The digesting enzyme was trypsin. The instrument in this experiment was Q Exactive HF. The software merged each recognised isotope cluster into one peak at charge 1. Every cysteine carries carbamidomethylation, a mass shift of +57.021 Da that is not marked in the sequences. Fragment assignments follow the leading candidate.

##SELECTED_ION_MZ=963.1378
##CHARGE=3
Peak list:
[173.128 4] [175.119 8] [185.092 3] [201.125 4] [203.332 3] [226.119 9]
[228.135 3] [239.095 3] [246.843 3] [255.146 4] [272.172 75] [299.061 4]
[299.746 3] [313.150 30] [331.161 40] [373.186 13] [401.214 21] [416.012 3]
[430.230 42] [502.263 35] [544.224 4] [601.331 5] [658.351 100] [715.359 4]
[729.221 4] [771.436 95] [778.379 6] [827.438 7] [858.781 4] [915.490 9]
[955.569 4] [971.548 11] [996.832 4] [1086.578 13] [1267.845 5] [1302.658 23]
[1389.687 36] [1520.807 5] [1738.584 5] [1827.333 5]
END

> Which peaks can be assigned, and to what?
175.119 → y(1) +R
272.172 → y(2) +P
401.214 → y(3) +E
502.263 → y(4) +T
601.331 → y(5) +V
658.351 → y(6) +G
771.436 → y(7) +I
971.548 → y(9) +SI
1086.578 → y(10) +D
1302.658 → y(12) +SE
1389.687 → y(13) +S
331.161 → b(3) +TTQ
430.230 → b(4) +V
915.490 → b(8)
255.146 → y(2)-NH3
185.092 → b(2)-H2O
313.150 → b(3)-H2O
173.128 → int SI-CO
201.125 → int SI
226.119 → int PQ
228.135 → int QV
373.186 → int PQF
778.379 → int PQFLYE

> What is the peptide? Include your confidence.
TTQVPQFLYEAGYSSEDSIIGVTEPR (confident)

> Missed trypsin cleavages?
Missed cleavages: none.

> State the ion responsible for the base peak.
Ion y(6) is the peak at m/z 658.351: the last 6 residues (GVTEPR), charge 1+.